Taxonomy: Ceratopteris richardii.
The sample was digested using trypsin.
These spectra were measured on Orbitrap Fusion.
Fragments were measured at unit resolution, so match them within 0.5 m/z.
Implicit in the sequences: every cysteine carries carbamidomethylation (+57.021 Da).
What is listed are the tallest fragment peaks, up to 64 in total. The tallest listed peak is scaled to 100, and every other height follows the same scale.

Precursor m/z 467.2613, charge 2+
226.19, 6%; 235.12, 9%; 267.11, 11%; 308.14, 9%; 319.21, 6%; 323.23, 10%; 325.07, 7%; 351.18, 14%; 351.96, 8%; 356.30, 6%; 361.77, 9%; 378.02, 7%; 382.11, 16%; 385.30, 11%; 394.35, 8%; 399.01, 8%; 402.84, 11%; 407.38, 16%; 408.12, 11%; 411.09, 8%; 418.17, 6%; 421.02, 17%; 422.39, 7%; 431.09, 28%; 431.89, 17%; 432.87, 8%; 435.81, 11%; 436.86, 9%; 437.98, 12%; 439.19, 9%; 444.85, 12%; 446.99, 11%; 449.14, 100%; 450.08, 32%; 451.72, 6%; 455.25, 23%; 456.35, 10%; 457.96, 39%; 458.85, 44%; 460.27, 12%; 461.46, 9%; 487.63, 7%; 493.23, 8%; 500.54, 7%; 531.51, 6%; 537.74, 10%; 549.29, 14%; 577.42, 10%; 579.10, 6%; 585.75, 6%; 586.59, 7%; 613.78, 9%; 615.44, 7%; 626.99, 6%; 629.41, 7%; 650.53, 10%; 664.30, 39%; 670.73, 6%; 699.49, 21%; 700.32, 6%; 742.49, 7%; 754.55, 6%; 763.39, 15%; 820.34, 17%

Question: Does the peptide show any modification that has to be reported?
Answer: No.

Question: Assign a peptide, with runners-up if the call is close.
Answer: LGVDNFLR 0.95

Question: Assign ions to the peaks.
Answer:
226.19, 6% ?; 235.12, 9% ?; 267.11, 11% ?; 308.14, 9% ?; 319.21, 6% ?; 323.23, 10% ?; 325.07, 7% ?; 351.18, 14% ?; 351.96, 8% ?; 356.30, 6% ?; 361.77, 9% ?; 378.02, 7% ?; 382.11, 16% ?; 385.30, 11% b4; 394.35, 8% ?; 399.01, 8% ?; 402.84, 11% ?; 407.38, 16% ?; 408.12, 11% ?; 411.09, 8% ?; 418.17, 6% y3-NH3; 421.02, 17% ?; 422.39, 7% ?; 431.09, 28% ?; 431.89, 17% ?; 432.87, 8% ?; 435.81, 11% ?; 436.86, 9% ?; 437.98, 12% ?; 439.19, 9% ?; 444.85, 12% ?; 446.99, 11% ?; 449.14, 100% ?; 450.08, 32% ?; 451.72, 6% ?; 455.25, 23% ?; 456.35, 10% ?; 457.96, 39% parent-H2O++; 458.85, 44% ?; 460.27, 12% ?; 461.46, 9% ?; 487.63, 7% ?; 493.23, 8% ?; 500.54, 7% ?; 531.51, 6% ?; 537.74, 10% ?; 549.29, 14% y4; 577.42, 10% ?; 579.10, 6% ?; 585.75, 6% ?; 586.59, 7% ?; 613.78, 9% ?; 615.44, 7% ?; 626.99, 6% ?; 629.41, 7% ?; 650.53, 10% ?; 664.30, 39% y5; 670.73, 6% ?; 699.49, 21% ?; 700.32, 6% ?; 742.49, 7% ?; 754.55, 6% ?; 763.39, 15% y6; 820.34, 17% y7

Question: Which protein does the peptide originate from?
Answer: FAD/NAD(P)-binding domain-containing protein (KP509_37G010700, A0A8T2Q637), residues 244 to 251.

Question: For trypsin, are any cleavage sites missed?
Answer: No missed cleavages.

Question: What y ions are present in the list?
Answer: y4, y5, y6 and y7.